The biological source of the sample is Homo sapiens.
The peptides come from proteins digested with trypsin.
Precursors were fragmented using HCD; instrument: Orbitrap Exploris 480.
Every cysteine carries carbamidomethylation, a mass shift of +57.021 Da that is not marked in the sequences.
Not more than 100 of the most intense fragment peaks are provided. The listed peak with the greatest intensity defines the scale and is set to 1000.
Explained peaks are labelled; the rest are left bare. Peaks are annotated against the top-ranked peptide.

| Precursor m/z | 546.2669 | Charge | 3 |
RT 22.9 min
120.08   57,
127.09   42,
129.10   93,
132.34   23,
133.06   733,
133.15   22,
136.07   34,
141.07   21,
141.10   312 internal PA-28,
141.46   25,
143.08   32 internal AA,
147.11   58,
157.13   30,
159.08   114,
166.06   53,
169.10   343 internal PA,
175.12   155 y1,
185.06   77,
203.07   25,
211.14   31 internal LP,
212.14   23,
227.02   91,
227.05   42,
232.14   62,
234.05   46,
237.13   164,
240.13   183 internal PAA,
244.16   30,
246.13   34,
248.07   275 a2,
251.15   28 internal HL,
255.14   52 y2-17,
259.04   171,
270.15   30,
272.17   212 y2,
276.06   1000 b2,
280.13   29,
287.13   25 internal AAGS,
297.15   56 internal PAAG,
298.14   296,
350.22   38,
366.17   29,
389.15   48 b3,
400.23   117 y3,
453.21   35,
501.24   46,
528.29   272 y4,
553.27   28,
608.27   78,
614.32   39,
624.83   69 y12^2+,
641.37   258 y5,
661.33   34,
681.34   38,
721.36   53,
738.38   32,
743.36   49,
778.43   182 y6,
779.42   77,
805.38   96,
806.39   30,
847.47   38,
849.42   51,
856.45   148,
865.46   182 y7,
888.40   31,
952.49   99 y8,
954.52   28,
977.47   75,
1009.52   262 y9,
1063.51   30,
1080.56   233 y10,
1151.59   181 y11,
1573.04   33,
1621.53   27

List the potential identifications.
DCLPAAGSSHLQQPR, high, 99%
Likely interfering peptide: VHIEIGPDGR [z=2] - 232.14 (y2), 237.13 (b2), 350.22 (b3), 501.24 (y5), 614.32 (y6), 743.36 (y7), 856.45 (y8)